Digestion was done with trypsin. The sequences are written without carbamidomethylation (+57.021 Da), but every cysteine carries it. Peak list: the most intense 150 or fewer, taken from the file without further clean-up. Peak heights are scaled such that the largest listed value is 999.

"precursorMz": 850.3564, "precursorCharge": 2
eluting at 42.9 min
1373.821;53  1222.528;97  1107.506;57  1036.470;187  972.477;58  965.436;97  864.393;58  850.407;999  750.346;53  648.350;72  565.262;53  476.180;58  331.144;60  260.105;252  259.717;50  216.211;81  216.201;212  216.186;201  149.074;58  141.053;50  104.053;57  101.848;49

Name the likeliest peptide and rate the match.
- MQAM[Oxidation]DAATNNAGDM[Oxidation]VK, probability 99%

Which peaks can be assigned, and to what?
y5 = 565.26 | y7 = 750.35 | y8 = 864.39 | y9 = 965.44 | y10 = 1036.47 | y11 = 1107.51 | y12 = 1222.53 | b2 = 260.11 | b3 = 331.14 | y10-CH4SO = 972.48 | immonium M = 104.05

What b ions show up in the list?
b2 and b3.

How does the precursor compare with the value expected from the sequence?
Calc. m/z 850.3578, error -1.7 ppm.

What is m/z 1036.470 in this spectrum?
Assignment for m/z 1036.470: y10, i.e. the last 10 residues (ATNNAGDMVK), charge 1+.

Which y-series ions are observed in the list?
y5, y7, y8, y9, y10, y11 and y12.